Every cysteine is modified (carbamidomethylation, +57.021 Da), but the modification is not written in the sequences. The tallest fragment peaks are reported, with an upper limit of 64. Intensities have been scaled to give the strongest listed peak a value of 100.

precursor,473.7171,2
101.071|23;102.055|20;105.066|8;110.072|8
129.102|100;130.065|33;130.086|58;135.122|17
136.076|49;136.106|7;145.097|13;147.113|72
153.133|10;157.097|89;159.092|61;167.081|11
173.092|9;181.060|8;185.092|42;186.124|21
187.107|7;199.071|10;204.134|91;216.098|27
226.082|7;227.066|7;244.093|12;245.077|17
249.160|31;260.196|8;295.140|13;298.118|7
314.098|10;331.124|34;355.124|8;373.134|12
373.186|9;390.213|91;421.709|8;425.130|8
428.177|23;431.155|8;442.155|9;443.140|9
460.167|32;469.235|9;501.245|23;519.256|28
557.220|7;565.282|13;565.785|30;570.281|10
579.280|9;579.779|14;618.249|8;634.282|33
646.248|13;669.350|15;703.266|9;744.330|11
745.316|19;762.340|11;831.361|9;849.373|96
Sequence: PSQDEWGK
Conf.: very high, 99%
Modifications: none; Molecular formula: C41H59N11O15; Calculated mass: 945.4192 Da; Matched intensity: 74%; Bonds covered: 7 of 7; Observed mass: 945.420 Da; Residues the ladder does not order: none
Assigned peaks: 129.10 y1-H2O; 849.37 y7; 390.21 y3; 204.13 y2; 157.10 a2; 147.11 y1; 159.09 Imm-W; 130.09 y1-NH3; 185.09 b2; 331.12 internal SQD; 634.28 y5; 460.17 internal SQDE; 519.26 y4; 216.10 internal SQ; 428.18 b4; 101.07 Imm-Q; 501.25 y4-H2O; 186.12 y2-H2O; 102.06 Imm-E; 745.32 y6-NH3; 245.08 internal DE; 295.14 b3-H2O; 373.13 internal QDE; 244.09 internal QD; 762.34 y6; 167.08 b2-H2O; 744.33 y6-H2O; 831.36 y7-H2O; 373.19 y3-NH3; 431.16 internal DEW; 355.12 internal QDE-H2O; 227.07 internal DE-H2O; 187.11 y2-NH3; 557.22 b5

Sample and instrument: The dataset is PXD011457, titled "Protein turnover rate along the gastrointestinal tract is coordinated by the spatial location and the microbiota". Origin (species): Mus musculus. Recorded for this sample: treatment: germ-free. The proteins were cleaved with trypsin. Ion dissociation was performed by HCD.